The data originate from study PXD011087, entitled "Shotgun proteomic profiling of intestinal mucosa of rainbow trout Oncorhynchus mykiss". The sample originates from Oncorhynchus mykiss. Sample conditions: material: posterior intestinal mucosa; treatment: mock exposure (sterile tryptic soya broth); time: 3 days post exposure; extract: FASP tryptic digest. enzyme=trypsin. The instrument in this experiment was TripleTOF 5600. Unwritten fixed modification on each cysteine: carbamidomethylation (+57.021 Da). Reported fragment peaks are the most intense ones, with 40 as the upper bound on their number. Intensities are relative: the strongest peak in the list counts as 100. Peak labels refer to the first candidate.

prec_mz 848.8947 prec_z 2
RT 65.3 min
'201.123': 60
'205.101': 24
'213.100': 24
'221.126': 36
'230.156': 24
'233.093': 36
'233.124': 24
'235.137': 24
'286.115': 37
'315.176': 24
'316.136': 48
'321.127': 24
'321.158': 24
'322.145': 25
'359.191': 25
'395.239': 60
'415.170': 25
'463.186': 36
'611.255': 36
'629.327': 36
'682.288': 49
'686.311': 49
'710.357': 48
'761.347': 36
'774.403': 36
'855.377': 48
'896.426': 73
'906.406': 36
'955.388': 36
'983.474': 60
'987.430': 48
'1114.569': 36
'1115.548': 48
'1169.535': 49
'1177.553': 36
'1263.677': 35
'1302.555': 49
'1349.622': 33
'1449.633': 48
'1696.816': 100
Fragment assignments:
- y6, 710.36
- y8, 983.47
- y10, 1177.55
- y12, 1349.62
- b2, 201.12
- b9, 987.43
- b12, 1302.56
- b13, 1449.63
- b11-H2O, 1169.54
Hits:
* LSFGDGHSWTVDFTK - 90%
Theoretical neutral mass: 1695.7893 Da
Precursor error: -8.5 ppm
Share of listed intensity explained: 27%
Backbone bonds with an ion: 7 of 14
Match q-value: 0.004
Neutral mass: 1695.775 Da